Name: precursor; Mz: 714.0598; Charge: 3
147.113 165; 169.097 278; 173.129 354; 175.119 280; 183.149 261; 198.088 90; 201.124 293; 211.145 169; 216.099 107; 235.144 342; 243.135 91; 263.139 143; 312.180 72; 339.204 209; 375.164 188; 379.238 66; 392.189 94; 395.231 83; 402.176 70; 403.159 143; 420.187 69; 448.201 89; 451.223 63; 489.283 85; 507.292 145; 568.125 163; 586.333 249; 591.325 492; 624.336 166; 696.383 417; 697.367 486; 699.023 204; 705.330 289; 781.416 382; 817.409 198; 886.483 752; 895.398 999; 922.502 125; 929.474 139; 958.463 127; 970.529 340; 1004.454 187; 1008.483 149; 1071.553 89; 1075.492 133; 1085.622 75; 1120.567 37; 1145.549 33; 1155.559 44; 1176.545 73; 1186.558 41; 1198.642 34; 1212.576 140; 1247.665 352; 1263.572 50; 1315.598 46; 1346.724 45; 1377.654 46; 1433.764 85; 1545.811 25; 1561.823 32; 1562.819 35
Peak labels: y1 +K = 147.11, y3 +TF = 395.23, y10 = 1247.67, y10²⁺ = 624.34, y11 +V = 1346.72, y12 +S = 1433.76, y13 +Q = 1561.82, y13²⁺ = 781.42, y15²⁺ +PL = 886.48, y17²⁺ +PA = 970.53, b2 +VT = 201.12, a2 = 173.13, internal PLQ = 339.20, internal PAPLQ = 507.29, y13+i = 1562.82
Leading candidate: VTPAPLQSVPEDRILETFK
Estimated probability: 90%
Lower-ranked matches: none found
Mods: none; Monoisotopic mass: 2139.1576 Da; Mass error: +0.0 ppm; Bonds covered: 8 of 18; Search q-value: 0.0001; Organism: Mus musculus

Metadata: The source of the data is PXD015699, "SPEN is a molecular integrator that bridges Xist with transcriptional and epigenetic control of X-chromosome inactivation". Species: Mus musculus. Sample details: material: nuclear extract; extract: GFP-trap immunoprecipitate. Proteins were digested with trypsin. Spectra from Q Exactive HF-X, fragmentation method HCD.